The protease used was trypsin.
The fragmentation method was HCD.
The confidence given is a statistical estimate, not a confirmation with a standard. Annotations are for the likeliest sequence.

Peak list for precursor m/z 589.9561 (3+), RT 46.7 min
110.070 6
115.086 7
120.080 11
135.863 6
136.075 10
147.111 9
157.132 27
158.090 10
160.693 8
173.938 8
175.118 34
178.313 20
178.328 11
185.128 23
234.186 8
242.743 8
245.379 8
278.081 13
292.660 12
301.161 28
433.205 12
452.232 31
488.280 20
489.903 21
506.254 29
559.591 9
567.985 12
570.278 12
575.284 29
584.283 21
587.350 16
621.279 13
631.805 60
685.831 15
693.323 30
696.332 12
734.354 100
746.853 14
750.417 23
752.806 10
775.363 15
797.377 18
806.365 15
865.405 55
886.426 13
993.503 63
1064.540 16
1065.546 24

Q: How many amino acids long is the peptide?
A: Peptide length = 14 residues.

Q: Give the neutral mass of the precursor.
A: 1766.846 Da [(m/z − 1.00728) × 3].

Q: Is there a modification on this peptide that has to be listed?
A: No, there is none to report.

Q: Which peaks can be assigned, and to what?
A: y1 = 175.118, y4 = 506.254, y5 = 621.279, y7 = 865.405, y7(2+) = 433.205, y10(2+) = 685.831, y11(2+) = 734.354, y11(3+) = 489.903, b3 = 301.161, b7(2+) = 452.232, b10(2+) = 631.805, b11(2+) = 696.332, b12(2+) = 746.853, b13(2+) = 797.377, y1-NH3 = 158.090, b7-NH3 = 886.426, imm(F) = 120.080, imm(Y) = 136.075

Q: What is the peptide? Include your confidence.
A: SGRPWYRPFDETTR
Confidence: 0.99